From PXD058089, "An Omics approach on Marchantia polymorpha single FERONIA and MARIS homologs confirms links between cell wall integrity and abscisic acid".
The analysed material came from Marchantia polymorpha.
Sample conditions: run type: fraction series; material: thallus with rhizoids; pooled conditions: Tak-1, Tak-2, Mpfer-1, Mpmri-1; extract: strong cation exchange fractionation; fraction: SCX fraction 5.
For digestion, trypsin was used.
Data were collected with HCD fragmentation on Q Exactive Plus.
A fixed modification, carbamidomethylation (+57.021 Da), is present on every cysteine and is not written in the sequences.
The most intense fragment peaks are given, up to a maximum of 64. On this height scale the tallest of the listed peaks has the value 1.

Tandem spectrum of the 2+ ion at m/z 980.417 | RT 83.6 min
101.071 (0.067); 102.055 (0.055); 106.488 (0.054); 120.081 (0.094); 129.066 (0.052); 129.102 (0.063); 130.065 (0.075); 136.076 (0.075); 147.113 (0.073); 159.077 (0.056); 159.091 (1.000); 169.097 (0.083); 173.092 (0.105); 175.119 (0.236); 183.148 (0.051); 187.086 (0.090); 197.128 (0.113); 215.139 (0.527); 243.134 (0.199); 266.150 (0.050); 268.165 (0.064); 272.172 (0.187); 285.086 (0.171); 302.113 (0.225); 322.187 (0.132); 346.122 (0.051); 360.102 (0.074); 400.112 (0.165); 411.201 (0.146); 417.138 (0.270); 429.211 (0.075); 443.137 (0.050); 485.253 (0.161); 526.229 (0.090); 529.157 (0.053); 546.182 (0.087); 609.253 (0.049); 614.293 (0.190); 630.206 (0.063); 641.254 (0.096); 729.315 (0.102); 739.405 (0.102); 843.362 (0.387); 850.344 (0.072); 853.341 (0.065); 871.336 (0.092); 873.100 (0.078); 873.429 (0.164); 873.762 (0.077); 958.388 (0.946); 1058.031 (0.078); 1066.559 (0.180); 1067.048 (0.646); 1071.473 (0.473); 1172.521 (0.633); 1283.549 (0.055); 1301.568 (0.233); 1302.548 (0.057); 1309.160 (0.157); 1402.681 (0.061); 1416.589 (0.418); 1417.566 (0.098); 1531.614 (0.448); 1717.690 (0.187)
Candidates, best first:
1. EIWDDETIDNDEYFR: 99%
Modifications: none; Formula: C86H118N20O33; Cleavages seen: 13 of 14; Taxon: Marchantia polymorpha
Explained peaks: [(102.055, "a1"), (120.081, "immonium F"), (136.076, "immonium Y"), (159.091, "immonium W"), (175.119, "y1"), (215.139, "a2"), (243.134, "b2"), (302.113, "WD internal"), (322.187, "y2"), (346.122, "DET internal"), (360.102, "DDE internal"), (411.201, "b3-H2O"), (417.138, "WDD internal"), (429.211, "b3"), (485.253, "y3"), (526.229, "b4-H2O"), (546.182, "WDDE internal"), (614.293, "y4"), (641.254, "b5-H2O"), (729.315, "y5"), (843.362, "y6"), (850.344, "y13-H2O 2+"), (958.388, "y7"), (1071.473, "y8"), (1172.521, "y9"), (1283.549, "y10-H2O"), (1301.568, "y10"), (1416.589, "y11"), (1531.614, "y12"), (1717.690, "y13")]